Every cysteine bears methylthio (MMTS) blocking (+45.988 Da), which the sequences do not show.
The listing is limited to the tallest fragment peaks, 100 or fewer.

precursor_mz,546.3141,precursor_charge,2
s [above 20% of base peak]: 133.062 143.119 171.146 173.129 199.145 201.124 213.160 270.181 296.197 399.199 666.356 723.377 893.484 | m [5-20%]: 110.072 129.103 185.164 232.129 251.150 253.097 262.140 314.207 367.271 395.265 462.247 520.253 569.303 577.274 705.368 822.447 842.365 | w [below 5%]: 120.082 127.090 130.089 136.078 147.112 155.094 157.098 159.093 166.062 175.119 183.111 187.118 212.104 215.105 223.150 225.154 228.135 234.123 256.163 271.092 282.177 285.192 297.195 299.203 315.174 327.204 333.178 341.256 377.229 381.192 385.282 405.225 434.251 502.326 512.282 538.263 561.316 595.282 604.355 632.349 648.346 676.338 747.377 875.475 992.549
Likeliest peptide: VVAVGPGLHDK
ID confidence: 99%
Other contenders: none
Modifications: none
Elemental formula: C49H82N14O14
Intensity explained: 58%
Precursor neutral mass: 1090.614 Da
Order not shown by the fragments: none
Explained peaks: y1 = 147.112 | y2 = 262.140 | y3 = 399.199 | y4 = 512.282 | y5 = 569.303 | y6 = 666.356 | y7 = 723.377 | y8 = 822.447 | y9 = 893.484 | y10 = 992.549 | b2 = 199.145 | b3 = 270.181 | y1-H2O = 129.103 | y6-H2O = 648.346 | y7-H2O = 705.368 | y9-H2O = 875.475 | a2 = 171.146 | int VG = 157.098 | int GPG = 212.104 | int AVG = 228.135 | int LH = 251.150 | int VAVG = 327.204 | int PGLH = 405.225 | int PGLHD = 520.253 | imm(H) = 110.072

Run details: Taxon: Solanum tuberosum. Sample details: material: tuber tissue. The sample was digested using trypsin. The mass spectrometer was Q Exactive.